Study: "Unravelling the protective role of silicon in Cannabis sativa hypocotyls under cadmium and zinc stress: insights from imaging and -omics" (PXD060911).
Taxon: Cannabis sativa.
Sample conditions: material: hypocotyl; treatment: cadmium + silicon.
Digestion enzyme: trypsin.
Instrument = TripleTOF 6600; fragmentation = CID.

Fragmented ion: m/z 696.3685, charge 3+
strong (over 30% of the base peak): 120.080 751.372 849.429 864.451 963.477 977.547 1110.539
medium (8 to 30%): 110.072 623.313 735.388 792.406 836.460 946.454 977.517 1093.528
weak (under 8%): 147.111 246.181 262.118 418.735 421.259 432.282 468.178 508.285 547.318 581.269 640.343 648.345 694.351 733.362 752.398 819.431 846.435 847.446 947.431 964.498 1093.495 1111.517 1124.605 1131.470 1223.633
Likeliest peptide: GLLHSDQILFNGGSTDSVVK (almost certain)
Modifications: none
Molecular formula: C91H147N25O31
Theoretical neutral mass: 2086.0695 Da
Precursor mass error: +6.8 ppm
Backbone bonds with an ion: 15 of 19
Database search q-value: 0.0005
Annotated peaks:
- y1, 147.111
- y2, 246.181
- y4, 432.282
- y5, 547.318
- y6, 648.345
- y7, 735.388
- y8, 792.406
- y9, 849.429
- y10, 963.477
- y11, 1110.539
- y12, 1223.633
- b4, 421.259
- b5, 508.285
- b6, 623.313
- b7, 751.372
- b8, 864.451
- b9, 977.547
- b10, 1124.605
- y10-NH3, 946.454
- y11-NH3, 1093.528
- b7-H2O, 733.362
- b8-H2O, 846.435
- b8-NH3, 847.446
- a8, 836.460
- int. FN, 262.118
- imm H, 110.072
- imm F, 120.080